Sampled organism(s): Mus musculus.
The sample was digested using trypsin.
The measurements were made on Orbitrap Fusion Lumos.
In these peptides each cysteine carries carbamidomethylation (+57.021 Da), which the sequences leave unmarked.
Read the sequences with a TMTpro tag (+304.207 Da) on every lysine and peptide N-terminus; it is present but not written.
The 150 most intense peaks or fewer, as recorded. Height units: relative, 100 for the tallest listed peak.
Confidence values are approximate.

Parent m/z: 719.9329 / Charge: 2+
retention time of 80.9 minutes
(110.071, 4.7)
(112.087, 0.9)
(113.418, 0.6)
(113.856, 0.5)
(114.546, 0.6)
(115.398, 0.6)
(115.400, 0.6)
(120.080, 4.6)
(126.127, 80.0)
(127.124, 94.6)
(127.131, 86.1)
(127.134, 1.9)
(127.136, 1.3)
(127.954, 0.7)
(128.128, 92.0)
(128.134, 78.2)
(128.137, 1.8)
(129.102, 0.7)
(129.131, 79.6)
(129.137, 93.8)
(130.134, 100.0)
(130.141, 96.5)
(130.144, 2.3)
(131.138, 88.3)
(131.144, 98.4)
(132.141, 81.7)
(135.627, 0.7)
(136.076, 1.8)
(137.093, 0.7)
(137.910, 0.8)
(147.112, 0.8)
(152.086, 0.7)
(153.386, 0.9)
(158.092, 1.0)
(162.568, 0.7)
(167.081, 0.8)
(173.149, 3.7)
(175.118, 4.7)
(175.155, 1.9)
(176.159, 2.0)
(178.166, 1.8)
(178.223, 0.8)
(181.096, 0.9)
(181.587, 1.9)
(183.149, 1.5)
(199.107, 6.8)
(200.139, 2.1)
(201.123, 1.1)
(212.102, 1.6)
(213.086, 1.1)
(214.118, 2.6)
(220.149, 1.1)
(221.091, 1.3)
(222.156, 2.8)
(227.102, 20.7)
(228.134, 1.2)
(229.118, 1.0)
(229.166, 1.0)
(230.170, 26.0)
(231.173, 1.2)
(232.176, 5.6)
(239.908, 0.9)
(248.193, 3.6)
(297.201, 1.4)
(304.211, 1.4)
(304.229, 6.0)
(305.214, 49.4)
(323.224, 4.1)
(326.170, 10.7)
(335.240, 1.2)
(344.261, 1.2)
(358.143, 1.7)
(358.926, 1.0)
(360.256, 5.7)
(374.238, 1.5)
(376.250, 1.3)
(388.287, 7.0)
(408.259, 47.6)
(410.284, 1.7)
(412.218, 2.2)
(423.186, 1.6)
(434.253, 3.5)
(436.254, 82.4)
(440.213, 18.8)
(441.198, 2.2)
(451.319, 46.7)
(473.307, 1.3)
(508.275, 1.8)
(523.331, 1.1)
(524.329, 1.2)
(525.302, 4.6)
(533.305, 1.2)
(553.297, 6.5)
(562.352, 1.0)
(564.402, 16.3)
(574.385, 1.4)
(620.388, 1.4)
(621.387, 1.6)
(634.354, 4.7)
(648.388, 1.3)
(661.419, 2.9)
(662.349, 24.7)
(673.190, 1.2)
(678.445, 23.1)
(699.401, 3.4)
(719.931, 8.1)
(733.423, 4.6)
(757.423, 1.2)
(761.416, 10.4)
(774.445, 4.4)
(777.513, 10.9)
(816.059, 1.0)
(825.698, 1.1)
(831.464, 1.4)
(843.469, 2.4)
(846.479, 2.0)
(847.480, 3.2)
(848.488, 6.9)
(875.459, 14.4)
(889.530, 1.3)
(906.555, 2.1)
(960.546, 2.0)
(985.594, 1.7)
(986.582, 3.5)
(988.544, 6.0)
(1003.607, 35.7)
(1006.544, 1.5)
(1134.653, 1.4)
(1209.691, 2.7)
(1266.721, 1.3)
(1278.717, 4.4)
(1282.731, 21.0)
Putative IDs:
  MPEVNIK (very strong, 99%)
Formula: C52[13C]14H113N11[15N]4O17S; Calculated mass: 1437.8511 Da; Backbone bonds with an ion: 6 of 6; Protein match: AHNAK nucleoprotein (Ahnak, E9Q616); Protein positions: 2937-2943; Precursor neutral mass: 1437.851 Da; Order not shown by the fragments: none
Ion assignments:
451.319 y1 +K
564.402 y2 +I
678.445 y3 +N
777.513 y4 +V
906.555 y5 +E
1003.607 y6 +P
436.254 b1 +M
533.305 b2 +P
662.349 b3 +E
761.416 b4 +V
875.459 b5 +N
988.544 b6 +I
661.419 y3-NH3
889.530 y5-NH3
985.594 y6-H2O
986.582 y6-NH3
408.259 a1
634.354 a3
733.423 a4
960.546 a6
719.931 prec²⁺
199.107 int. PE-CO
200.139 int. NI-CO
201.123 int. EV-CO
214.118 int. VN
227.102 int. PE
228.134 int. NI
229.118 int. EV
326.170 int. PEV
440.213 int. PEVN
553.297 int. PEVNI
305.214 tag ion
126.127 reporter ion
127.124 reporter ion
127.131 reporter ion
127.134 reporter ion
127.136 reporter ion
128.128 reporter ion
128.134 reporter ion
128.137 reporter ion
129.131 reporter ion
129.137 reporter ion
130.134 reporter ion
130.141 reporter ion
130.144 reporter ion
131.138 reporter ion
131.144 reporter ion
132.141 reporter ion